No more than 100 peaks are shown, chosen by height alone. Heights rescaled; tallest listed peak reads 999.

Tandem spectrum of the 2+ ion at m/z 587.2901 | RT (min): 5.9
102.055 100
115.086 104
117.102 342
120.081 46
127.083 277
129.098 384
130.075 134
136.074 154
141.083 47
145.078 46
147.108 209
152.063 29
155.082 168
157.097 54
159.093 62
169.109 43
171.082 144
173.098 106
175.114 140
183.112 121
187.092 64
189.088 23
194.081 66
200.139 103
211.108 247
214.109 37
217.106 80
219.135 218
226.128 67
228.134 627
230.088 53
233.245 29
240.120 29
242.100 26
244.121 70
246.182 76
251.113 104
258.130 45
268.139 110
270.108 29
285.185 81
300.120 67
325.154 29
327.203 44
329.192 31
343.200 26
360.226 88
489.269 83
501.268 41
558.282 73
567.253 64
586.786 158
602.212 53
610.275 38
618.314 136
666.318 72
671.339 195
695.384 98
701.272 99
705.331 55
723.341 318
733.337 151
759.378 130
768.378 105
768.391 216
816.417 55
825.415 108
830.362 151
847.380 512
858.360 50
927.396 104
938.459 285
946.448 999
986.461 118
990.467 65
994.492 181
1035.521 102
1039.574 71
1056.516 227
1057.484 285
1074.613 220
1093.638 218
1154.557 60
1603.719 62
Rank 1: VQVNDEENVK, confident, 99%
Precursor error: -1.4 ppm | Share of listed intensity explained: 33% | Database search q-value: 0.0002 | Observed mass: 1172.566 Da
Ions assigned: y8 at 946.45, b2 at 228.13, y7 at 847.38, y9-NH3 at 1057.48, b2-NH3 at 211.11, y7-NH3 at 830.36, y6 at 733.34, y5 at 618.31, a2 at 200.14, imm(E) at 102.06, y3 at 360.23, y4 at 489.27, y2 at 246.18, b3 at 327.20, y3-NH3 at 343.20

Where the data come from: Peptides were generated by digestion with trypsin.